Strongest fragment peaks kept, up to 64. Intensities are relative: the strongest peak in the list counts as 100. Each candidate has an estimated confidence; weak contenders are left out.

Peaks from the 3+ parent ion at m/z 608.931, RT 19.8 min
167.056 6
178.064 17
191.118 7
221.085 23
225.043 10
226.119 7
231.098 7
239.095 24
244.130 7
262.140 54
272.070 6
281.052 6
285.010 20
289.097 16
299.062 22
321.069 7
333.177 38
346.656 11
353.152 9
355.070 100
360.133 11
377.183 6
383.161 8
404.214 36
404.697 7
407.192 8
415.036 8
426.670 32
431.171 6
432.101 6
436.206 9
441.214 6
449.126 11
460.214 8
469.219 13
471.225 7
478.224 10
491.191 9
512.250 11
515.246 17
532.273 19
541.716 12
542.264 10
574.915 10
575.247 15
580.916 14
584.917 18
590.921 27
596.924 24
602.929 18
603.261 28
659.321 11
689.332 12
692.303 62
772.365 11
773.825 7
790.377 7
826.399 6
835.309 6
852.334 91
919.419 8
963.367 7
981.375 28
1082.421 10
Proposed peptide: YK(+162.05)AAFTEC(+57.02)C(+57.02)QAADK
Estimated confidence: 90%
Modifications: a hexose on K2, carbamidomethylation on C8 and carbamidomethylation on C9
Calculated mass: 1823.7706 Da
Intensity explained: 52%
Backbone bonds with an ion: 8 of 13
Precursor neutral mass: 1823.771 Da
Annotated peaks:
167.056 6 unknown
178.064 17 unknown
191.118 7 unknown
221.085 23 unknown
225.043 10 unknown
226.119 7 unknown
231.098 7 internal-TE
239.095 24 unknown
244.130 7 y2-H2O
262.140 54 y2
272.070 6 unknown
281.052 6 unknown
285.010 20 unknown
289.097 16 internal-C(+57.02)Q
299.062 22 unknown
321.069 7 internal-C(+57.02)C(+57.02)
333.177 38 y3
346.656 11 y6^2+
353.152 9 unknown
355.070 100 unknown
360.133 11 internal-C(+57.02)QA
377.183 6 unknown
383.161 8 unknown
404.214 36 y4
404.697 7 unknown
407.192 8 unknown
415.036 8 unknown
426.670 32 y7^2+
431.171 6 internal-C(+57.02)QAA
432.101 6 unknown
436.206 9 b2-H2O
441.214 6 unknown
449.126 11 internal-C(+57.02)C(+57.02)Q
460.214 8 unknown
469.219 13 unknown
471.225 7 unknown
478.224 10 b7-H2O^2+
491.191 9 y8^2+
512.250 11 unknown
515.246 17 y5-NH3
532.273 19 y5
541.716 12 y9^2+
542.264 10 unknown
574.915 10 unknown
575.247 15 unknown
580.916 14 unknown
584.917 18 unknown
590.921 27 unknown
596.924 24 unknown
602.929 18 precursor-H2O^3+
603.261 28 precursor-NH3^3+
659.321 11 unknown
689.332 12 unknown
692.303 62 y6
772.365 11 unknown
773.825 7 unknown
790.377 7 unknown
826.399 6 b6-H2O
835.309 6 y7-NH3
852.334 91 y7
919.419 8 unknown
963.367 7 y8-H2O
981.375 28 y8
1082.421 10 y9

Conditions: Experimental condition: material: plasma. The protease here was trypsin. The technique used to fragment the peptides was HCD.